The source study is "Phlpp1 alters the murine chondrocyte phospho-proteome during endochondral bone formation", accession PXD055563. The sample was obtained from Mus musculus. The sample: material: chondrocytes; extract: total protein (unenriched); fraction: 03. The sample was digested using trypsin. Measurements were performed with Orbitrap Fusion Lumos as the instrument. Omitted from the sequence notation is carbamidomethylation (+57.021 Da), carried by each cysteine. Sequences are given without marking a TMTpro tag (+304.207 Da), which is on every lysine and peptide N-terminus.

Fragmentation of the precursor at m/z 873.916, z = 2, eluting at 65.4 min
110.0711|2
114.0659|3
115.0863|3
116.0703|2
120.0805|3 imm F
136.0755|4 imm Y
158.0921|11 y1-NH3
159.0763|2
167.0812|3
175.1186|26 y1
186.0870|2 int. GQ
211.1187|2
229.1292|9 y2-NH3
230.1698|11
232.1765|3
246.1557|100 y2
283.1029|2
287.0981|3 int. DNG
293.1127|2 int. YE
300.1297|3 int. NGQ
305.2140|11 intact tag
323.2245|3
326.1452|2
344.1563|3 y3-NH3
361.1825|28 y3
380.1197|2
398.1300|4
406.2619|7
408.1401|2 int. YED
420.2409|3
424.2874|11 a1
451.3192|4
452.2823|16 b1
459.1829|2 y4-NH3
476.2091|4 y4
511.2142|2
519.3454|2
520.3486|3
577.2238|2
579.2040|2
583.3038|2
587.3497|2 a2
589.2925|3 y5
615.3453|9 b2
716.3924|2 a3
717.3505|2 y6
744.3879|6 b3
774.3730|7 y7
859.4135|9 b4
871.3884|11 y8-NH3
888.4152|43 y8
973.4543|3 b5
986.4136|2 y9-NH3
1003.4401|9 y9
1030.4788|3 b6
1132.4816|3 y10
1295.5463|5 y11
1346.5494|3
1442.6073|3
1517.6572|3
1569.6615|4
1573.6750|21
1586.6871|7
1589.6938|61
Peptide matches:
1. FYEDNGQLDDAR (99%)
Modified residues: only the fixed ones | Monoisotopic mass: 1745.8181 Da | Share of listed intensity explained: 67% | Bonds covered: 11 of 11 | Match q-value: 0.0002 | Neutral mass: 1745.817 Da